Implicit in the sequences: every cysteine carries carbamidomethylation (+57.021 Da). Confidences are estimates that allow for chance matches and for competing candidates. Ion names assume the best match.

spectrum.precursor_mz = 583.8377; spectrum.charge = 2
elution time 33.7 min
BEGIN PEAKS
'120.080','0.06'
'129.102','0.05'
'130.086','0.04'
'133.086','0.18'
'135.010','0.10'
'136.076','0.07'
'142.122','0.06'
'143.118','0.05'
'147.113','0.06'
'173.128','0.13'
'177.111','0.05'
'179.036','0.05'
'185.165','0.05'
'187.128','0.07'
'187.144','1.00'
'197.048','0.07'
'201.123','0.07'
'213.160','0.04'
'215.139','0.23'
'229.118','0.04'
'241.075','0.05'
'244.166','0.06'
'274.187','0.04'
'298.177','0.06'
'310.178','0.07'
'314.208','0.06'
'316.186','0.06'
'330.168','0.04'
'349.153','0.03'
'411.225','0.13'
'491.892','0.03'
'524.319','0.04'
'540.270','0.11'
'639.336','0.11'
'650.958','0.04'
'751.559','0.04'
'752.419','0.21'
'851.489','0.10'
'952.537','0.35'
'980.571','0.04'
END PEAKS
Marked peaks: 147.11 = y1 +K; 310.18 = y2 +Y; 411.23 = y3 +T; 540.27 = y4 +E; 639.34 = y5 +V; 752.42 = y6 +L; 851.49 = y7 +V; 952.54 = y8 +T; 215.14 = b2 +TI; 316.19 = b3 +T; 129.10 = y1-H2O; 130.09 = y1-NH3; 298.18 = b3-H2O; 187.14 = a2; 173.13 = internal TV-CO; 185.17 = internal VL-CO; 201.12 = internal TV; 213.16 = internal VL; 229.12 = internal VE; 314.21 = internal ITV; 330.17 = internal VET; 136.08 = immonium Y
Best match: TITVLVETYK (near certain, 99%)
Chemical formula: C54H91N11O17
Error: +1.2 ppm
Intensity explained: 75%
Bond coverage: 8 of 9
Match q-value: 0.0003

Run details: Digestion enzyme: trypsin. Which instrument and fragmentation? Q Exactive HF and HCD.